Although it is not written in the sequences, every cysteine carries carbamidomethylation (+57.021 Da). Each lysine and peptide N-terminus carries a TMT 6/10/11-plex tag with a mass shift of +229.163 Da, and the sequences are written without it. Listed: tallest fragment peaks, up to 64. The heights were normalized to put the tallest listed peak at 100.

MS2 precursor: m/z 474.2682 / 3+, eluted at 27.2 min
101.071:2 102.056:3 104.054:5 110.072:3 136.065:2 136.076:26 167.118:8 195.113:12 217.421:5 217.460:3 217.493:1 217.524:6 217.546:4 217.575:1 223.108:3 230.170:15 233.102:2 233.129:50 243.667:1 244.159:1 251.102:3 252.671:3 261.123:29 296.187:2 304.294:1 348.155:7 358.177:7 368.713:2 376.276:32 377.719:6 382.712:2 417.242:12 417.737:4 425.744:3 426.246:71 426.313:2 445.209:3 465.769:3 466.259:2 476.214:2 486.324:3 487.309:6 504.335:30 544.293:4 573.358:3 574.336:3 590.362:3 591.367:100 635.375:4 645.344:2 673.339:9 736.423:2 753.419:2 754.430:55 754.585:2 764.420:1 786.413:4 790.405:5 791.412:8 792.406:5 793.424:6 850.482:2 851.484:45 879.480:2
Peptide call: ENAELMQK
ID confidence: 0.98
Calculated mass: 1419.7797 Da
Explained intensity: 20%
Bond coverage: 5 of 7
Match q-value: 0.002
Identified fragments:
y1 376.276
y2 504.335
cleaved tag 230.170
b4 673.339
y2-NH3 487.309
immonium M 104.054
b5 786.413
y3 635.375
b3 544.293
y2++ 252.671
y6-H2O++ 465.769
immonium E 102.056
y2-H2O 486.324
y6-NH3++ 466.259
immonium Q 101.071
a4 645.344
y2-NH3++ 244.159

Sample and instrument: Organism of origin: Rattus norvegicus. The study asks how gonadotropin-releasing hormone (GnRH) stimulation changes protein abundance and protein phosphorylation in the rat adenohypophysis, in relation to FSH synthesis and secretion. Male rats received a GnRH analog (gonadorelin) or served as negative controls, three pooled replicates per group. Samples were TMT-labelled, combined, fractionated by high-pH HPLC and analysed for the proteome and an IMAC-enriched phosphoproteome. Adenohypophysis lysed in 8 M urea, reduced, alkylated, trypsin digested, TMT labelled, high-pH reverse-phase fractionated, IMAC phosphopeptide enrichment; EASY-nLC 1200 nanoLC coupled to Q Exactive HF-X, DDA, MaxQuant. The sample: material: adenohypophysis; multiplexed conditions: negative control and GnRH (gonadorelin) treated. Digestion of the proteins employed trypsin. How were the ions fragmented? By HCD.